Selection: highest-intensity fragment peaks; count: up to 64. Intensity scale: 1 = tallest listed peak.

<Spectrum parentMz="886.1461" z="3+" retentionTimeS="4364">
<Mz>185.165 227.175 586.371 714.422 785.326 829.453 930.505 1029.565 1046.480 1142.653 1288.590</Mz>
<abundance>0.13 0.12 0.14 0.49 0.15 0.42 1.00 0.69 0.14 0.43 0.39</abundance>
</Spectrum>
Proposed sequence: LVGSFPIDESDQILLVTDQGQLIR (probable)
Modifications: none
Elemental formula: C118H194N30O39
Share of listed intensity explained: 93%
Cleavages seen: 7 of 23
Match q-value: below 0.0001
Species: Caulobacter vibrioides
Observed mass: 2655.416 Da
Order not shown by the fragments: L1-I7, E9-Q12, T17-Q19, G20-R24
Ion assignments:
y5+	586.371
y8+	930.505
y9+	1029.565
y10+	1142.653
b7+	714.422
b8+	829.453
b12+	1288.590
a2+	185.165
int(IL)	227.175

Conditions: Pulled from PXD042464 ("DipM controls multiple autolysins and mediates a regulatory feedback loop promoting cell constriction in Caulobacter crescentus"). Origin (species): Caulobacter vibrioides. The sample: strain: NA1000 derivative; material: cells; extract: anti-FLAG co-immunoprecipitation after formaldehyde crosslinking. The digest was prepared with trypsin. Spectra from Q Exactive Plus, fragmentation method HCD.